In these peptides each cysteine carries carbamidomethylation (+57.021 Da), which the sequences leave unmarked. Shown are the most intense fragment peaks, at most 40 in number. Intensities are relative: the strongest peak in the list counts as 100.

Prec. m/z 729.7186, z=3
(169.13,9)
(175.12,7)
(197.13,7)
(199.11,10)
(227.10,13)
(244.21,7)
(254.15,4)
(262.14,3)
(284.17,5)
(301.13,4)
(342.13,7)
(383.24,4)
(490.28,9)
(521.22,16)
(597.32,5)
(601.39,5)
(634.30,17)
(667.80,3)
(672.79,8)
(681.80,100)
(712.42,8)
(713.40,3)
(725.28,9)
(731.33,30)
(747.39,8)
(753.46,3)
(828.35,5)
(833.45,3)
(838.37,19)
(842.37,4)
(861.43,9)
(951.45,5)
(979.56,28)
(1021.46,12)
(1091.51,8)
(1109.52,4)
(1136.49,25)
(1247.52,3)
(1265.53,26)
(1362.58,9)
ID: GDHVSGGDIIGTVPESALVVHK - high
Precursor mass error: +0.4 ppm; Share of listed intensity explained: 21%; Bond coverage: 8 of 21; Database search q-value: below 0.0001; Protein: H(+)-transporting two-sector ATPase (EHI_043010, A0A8U0WNY3); Position in protein: 136-157; Organism: Entamoeba histolytica; Observed mass: 2186.134 Da; Order not fixed by the main ion series: G1-D8, G11-T12, P14-E15, S16-V19, H21-K22
Peak annotations: y2+ (284.17) | y3+ (383.24) | y7+ (753.46) | y9+ (979.56) | y9++ (490.28) | b8+ (725.28) | b9+ (838.37) | b10+ (951.45) | b12+ (1109.52) | b12-H2O+ (1091.51) | int. PESALV (597.32)

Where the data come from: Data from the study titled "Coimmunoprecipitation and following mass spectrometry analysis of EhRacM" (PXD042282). Species sampled: Entamoeba histolytica HM-1:IMSS. Sample conditions: strain: HM-1:IMSS; material: trophozoites; genotype: HA-EhRacM overexpression; treatment: DSP crosslinking; medium: BIS medium; extract: anti-HA co-immunoprecipitation eluate. Enzyme: trypsin. Measurements were performed with Orbitrap Fusion Lumos as the instrument.